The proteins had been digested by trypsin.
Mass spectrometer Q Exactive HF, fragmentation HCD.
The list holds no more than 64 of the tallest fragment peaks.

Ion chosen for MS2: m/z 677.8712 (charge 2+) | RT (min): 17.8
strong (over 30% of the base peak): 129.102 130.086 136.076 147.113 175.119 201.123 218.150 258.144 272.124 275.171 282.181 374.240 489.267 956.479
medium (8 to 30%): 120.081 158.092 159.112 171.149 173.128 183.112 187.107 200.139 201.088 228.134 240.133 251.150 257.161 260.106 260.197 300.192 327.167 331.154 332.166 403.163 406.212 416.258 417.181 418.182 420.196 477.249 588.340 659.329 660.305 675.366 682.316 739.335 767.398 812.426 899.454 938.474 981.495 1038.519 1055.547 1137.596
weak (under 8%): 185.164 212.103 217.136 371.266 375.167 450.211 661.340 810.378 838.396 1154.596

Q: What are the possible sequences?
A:
1. LSVVGSHSVN[Deamidated]GVAK (confidence 99%)

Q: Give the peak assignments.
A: y1 = 147.113 | y2 = 218.150 | y4 = 374.240 | y5 = 489.267 | y6 = 588.340 | y7 = 675.366 | y8 = 812.426 | y9 = 899.454 | y10 = 956.479 | y11 = 1055.547 | b2 = 201.123 | b3 = 300.192 | b8 = 767.398 | b10 = 981.495 | b11 = 1038.519 | b12 = 1137.596 | y1-H2O = 129.102 | y1-NH3 = 130.086 | y2-H2O = 200.139 | y10-H2O = 938.474 | b2-H2O = 183.112 | b3-H2O = 282.181 | a2 = 173.128 | SV-CO internal = 159.112 | SV internal = 187.107 | GVA internal = 228.134 | VN[Deamidated]G internal = 272.124